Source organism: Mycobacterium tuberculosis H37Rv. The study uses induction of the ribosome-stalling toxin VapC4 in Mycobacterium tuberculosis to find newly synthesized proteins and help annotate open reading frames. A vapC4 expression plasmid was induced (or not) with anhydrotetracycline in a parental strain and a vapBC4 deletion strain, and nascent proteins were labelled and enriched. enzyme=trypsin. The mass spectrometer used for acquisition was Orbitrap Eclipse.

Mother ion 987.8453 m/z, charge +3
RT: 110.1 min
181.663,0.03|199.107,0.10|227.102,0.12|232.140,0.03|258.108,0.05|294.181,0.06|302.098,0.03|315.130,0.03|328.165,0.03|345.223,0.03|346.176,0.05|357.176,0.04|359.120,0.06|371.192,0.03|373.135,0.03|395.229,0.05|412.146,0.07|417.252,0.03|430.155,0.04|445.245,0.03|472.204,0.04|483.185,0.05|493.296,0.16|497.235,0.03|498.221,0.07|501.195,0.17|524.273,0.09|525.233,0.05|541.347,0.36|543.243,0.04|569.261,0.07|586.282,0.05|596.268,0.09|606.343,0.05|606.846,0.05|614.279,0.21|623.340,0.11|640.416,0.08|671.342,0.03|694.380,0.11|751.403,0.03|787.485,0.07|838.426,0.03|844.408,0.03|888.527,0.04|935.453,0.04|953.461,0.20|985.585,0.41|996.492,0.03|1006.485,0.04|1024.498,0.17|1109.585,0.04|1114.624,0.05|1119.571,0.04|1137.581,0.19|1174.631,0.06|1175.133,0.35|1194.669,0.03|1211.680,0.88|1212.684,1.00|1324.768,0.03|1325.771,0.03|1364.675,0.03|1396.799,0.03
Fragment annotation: 232.14 is y2 | 345.22 is y3 | 541.35 is y5 | 640.42 is y6 | 787.49 is y7 | 888.53 is y8 | 985.59 is y9 | 493.30 is y9++ | 1114.62 is y10 | 1211.68 is y11 | 606.34 is y11++ | 1324.77 is y12 | 1174.63 is y23++ | 359.12 is b4 | 430.16 is b5 | 501.20 is b6 | 614.28 is b7 | 1364.68 is b15 | 412.15 is b5-H2O | 483.19 is b6-H2O | 596.27 is b7-H2O | 586.28 is a7 | 199.11 is PT internal | 227.10 is PE internal | 258.11 is DAA internal | 294.18 is PPV internal | 302.10 is ADD internal | 328.17 is PTF-H2O internal | 346.18 is PTF internal | 357.18 is EVAG internal | 371.19 is DAAL internal | 373.14 is ADDA internal | 395.23 is PPVT internal | 445.25 is PTFV internal | 524.27 is PPVTE internal | 623.34 is PPVTEV internal | 671.34 is PEPTFV internal | 606.85 is y11++ M+1 | 1212.68 is y11 M+1 | 1325.77 is y12 M+1
Best match: GADDAALPPVTEVAGSDALPEPTFVPVLGR
Probability: 0.99
Modified residues: none; Elemental formula: C132H209N33O44; Precursor mass error: +0.3 ppm; Explained intensity: 74%; Backbone bonds with an ion: 15 of 29; Neutral mass: 2960.514 Da